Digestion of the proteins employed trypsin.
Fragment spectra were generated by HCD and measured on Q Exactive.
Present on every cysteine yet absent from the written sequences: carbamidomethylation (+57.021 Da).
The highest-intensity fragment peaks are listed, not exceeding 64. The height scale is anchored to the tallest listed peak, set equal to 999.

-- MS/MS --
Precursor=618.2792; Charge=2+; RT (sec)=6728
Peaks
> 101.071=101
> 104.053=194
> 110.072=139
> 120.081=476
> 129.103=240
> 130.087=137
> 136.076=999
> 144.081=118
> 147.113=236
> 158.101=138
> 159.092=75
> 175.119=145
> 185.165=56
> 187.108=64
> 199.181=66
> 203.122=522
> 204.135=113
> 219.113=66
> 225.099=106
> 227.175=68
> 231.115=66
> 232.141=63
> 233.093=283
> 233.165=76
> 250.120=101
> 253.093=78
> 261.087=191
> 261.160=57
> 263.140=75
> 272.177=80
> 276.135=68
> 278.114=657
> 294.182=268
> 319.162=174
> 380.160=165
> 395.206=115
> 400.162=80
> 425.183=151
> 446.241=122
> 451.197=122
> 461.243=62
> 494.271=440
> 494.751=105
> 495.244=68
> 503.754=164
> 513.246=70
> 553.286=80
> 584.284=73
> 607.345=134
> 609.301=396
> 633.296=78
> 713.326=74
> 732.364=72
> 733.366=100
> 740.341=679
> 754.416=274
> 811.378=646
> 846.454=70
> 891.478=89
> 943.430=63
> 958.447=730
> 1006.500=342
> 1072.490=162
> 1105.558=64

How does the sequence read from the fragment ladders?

Neutral mass 1234.544 Da (precursor m/z 618.2792, 2+).

We read the y series from the C-terminus, starting from water plus a proton (19.018):
y1 175.119: +156.101 = R
y2 232.141: +57.022 = G
y3 395.206: +163.065 = Y
y4 494.271: +99.065 = V
y5 609.301: +115.030 = D
y6 740.341: +131.040 = M
y7 811.378: +71.037 = A
y8 958.447: +147.069 = F
y9 1072.490: +114.043 = N
Spacing between the final y ion and MH+: 163.06 = Y

b ions: N-terminus first, starting mass one proton (1.007):
b2 278.114: +277.107 = a gap consistent with N + Y
b3 425.183: +147.069 = F

The peptide YNFAMDVYGR is the match, with a theoretical mass of 1234.544 Da.

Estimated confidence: 99%
Peak annotations: 136.076 [imm Y]; 958.447 [y8]; 740.341 [y6]; 278.114 [b2]; 811.378 [y7]; 120.081 [imm F]; 494.271 [y4]; 609.301 [y5]; 104.053 [imm M]; 261.087 [b2-NH3]; 1072.490 [y9]; 425.183 [b3]; 175.119 [y1]; 395.206 [y3]; 250.120 [a2]; 263.140 [int. VY]; 219.113 [int. FA]; 232.141 [y2]